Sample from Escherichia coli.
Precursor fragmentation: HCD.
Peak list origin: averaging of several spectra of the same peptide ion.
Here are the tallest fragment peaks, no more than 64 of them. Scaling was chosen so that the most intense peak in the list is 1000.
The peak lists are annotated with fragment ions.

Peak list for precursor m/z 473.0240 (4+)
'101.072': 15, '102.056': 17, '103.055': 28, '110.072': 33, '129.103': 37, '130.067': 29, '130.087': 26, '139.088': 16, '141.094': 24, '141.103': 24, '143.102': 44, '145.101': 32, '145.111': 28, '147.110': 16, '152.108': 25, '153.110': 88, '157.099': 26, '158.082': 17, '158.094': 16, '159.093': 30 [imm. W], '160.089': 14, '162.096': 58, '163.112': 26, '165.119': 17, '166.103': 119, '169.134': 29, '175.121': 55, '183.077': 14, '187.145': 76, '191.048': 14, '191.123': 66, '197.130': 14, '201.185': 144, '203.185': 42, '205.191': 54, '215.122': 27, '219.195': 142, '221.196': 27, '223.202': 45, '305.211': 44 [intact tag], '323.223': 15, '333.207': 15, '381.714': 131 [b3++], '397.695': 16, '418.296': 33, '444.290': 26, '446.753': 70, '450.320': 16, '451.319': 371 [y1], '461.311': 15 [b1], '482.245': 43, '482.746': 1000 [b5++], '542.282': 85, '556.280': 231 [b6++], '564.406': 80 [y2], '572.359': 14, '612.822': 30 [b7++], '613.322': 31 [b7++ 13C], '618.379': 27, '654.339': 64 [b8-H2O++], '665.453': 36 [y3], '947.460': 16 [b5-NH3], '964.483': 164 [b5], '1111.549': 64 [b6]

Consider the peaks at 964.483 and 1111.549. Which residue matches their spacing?
A residue mass of 147.068, that of phenylalanine (F), matches the observed gap of 147.066.

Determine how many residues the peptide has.
Its length is 10 residues.

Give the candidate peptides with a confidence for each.
(itraq8)-RWDSDFLTLK(itraq8)
Confidence: 99%

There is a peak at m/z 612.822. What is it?
m/z 612.822 corresponds to b7++, i.e. the first 7 residues (RWDSDFL), charge 2+.